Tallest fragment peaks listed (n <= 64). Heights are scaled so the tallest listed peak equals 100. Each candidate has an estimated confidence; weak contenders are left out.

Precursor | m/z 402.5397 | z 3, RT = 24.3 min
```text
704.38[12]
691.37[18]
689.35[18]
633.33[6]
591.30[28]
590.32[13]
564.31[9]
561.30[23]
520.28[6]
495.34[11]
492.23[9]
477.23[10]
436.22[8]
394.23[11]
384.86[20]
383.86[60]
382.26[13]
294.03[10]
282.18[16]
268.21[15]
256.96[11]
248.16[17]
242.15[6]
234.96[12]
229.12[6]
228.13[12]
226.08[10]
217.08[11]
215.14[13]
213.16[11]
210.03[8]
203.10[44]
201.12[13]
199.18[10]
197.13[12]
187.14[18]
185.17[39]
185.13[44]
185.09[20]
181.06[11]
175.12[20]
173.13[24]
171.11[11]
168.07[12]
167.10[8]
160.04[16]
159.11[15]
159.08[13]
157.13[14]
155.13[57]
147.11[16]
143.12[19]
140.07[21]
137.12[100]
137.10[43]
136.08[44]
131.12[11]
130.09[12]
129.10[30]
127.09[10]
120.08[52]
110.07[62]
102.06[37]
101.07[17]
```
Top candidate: TENNDHINLK[+8.0142]
Confidence: 0.60
Peak assignments:
155.13: y1
268.21: y2
382.26: y3
495.34: y4
137.12: y1-18
203.10: a2
102.06: imm(E)
110.07: imm(H)

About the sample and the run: The study looks for host proteins near annexin A3 (ANXA3) in hepatitis C virus-infected hepatoma cells, using BioID2 proximity labeling with SILAC quantification. ANXA3-BioID2 or BioID2-only cells, HCV-infected or uninfected, were biotin-labeled. Sample conditions: organism: Homo sapiens; hepatitis C virus; strain: Huh7.5; material: cell lysate streptavidin pull-down; extract: biotinylated proteins, streptavidin enrichment, in-gel trypsin digest. The protease used was trypsin. Run on Q Exactive, fragmented with HCD.